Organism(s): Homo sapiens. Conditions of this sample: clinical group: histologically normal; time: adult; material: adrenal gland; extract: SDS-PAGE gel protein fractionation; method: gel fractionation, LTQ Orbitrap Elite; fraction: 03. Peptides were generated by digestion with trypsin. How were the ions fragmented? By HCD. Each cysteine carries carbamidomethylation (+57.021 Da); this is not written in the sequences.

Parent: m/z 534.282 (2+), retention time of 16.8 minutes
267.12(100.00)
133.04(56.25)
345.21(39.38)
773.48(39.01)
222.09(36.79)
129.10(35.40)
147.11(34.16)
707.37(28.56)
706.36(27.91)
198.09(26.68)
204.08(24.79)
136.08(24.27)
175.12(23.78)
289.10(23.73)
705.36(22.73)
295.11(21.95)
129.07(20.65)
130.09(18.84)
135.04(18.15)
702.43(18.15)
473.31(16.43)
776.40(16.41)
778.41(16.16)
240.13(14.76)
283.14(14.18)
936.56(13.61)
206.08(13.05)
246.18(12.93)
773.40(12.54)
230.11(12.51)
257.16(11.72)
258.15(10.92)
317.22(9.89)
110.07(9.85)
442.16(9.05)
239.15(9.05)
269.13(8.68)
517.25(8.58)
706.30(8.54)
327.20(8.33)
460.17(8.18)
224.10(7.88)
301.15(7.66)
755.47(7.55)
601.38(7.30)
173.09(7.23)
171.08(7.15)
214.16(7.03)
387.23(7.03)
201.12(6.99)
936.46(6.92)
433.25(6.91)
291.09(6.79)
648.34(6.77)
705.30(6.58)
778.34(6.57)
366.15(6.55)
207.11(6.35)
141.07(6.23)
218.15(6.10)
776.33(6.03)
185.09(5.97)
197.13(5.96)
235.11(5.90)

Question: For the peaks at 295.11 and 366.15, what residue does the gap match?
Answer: Measured gap 71.04 versus residue mass 71.04: a match to alanine (A).

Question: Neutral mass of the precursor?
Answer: The m/z less the proton mass (1.00728), all multiplied by 2, is 1066.549 Da.

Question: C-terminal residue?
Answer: Lysine [K].

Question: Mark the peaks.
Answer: {"y1-18": 129.10, "y1-17": 130.09, "imm. Y": 136.08, "y1": 147.11, "a2": 267.12, "int(ATQ-18)": 283.14, "b2": 295.11, "int(ATQ)": 301.15, "y3-18": 327.20, "y3": 345.21, "b3": 366.15, "y7^2+": 387.23, "y4": 473.31}

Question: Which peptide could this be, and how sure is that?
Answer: MYATQKPTK (confidence 0.98)

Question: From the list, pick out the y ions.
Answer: y1, y3, y4 and y7.

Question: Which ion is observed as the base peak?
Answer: m/z 267.12 is a2: the first 2 residues (MY), charge 1+, minus CO.

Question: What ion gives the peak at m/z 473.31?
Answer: The ion y4 gives the peak at m/z 473.31; it corresponds to the last 4 residues (KPTK), charge 1+.